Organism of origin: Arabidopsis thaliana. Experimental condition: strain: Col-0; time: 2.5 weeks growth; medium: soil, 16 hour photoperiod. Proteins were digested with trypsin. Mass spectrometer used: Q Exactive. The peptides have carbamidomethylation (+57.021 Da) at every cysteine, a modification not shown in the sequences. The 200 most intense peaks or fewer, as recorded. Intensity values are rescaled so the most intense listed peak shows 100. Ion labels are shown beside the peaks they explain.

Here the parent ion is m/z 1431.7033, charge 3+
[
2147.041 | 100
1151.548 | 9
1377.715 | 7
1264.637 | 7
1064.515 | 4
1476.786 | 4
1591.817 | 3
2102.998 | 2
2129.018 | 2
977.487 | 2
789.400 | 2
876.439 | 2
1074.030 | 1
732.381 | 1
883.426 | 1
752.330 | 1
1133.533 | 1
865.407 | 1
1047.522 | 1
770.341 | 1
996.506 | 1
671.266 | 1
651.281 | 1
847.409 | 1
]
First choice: no reliable match
Measured neutral mass: 4292.088 Da